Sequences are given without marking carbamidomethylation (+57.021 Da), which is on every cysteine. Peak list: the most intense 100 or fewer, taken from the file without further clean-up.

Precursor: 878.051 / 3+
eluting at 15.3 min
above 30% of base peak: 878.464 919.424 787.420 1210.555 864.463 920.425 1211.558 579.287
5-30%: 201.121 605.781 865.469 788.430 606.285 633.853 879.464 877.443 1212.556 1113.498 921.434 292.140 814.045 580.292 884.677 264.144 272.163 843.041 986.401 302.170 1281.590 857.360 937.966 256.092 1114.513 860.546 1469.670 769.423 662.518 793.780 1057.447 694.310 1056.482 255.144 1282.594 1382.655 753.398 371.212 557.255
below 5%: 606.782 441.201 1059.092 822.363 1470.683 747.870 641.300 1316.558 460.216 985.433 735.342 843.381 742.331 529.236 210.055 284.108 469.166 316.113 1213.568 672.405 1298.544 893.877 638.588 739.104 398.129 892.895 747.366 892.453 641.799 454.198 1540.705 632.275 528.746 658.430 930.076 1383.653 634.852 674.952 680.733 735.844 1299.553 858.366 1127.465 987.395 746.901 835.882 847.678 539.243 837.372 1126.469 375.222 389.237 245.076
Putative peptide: (ac)-TVM(ox)SGENADEASTAPGHPQDGSYPR (confidence 99%)
Elemental formula: C107H162N32O44S
Monoisotopic mass: 2631.1143 Da
Share of listed intensity explained: 47%
Backbone bonds with an ion: 13 of 24
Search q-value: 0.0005
Source protein: Potassium voltage-gated channel subfamily A member 1 (Kcna1, P16388)
Neutral mass: 2631.131 Da
What each peak is: 245.076 = int DE; 255.144 = y2-NH3; 292.140 = int PGH; 316.113 = int ADE; 460.216 = y8²⁺; 528.746 = y9²⁺; 557.255 = y10²⁺; 579.287 = y5; 580.292 = y5 iso1; 605.781 = y11²⁺; 606.285 = y11²⁺ iso1; 606.782 = y11²⁺ iso2; 632.275 = int PGHPQD; 641.300 = y12²⁺; 641.799 = y12²⁺ iso1; 694.310 = y6; 735.342 = y14²⁺; 735.844 = y14²⁺ iso1; 822.363 = y7; 857.360 = b17²⁺; 892.895 = y17²⁺; 919.424 = y8; 920.425 = y8 iso1; 921.434 = y8 iso2; 985.433 = y19²⁺; 1056.482 = y9; 1113.498 = y10; 1210.555 = y11; 1211.558 = y11 iso1; 1212.556 = y11 iso2; 1213.568 = y11 iso3; 1281.590 = y12; 1282.594 = y12 iso1; 1316.558 = precursor²⁺; 1382.655 = y13; 1383.653 = y13 iso1; 1469.670 = y14; 1470.683 = y14 iso1; 1540.705 = y15

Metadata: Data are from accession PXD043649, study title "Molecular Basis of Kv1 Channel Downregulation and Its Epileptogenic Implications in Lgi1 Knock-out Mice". Species of origin: Mus musculus. Cleaved with trypsin. Instrument used: Q Exactive.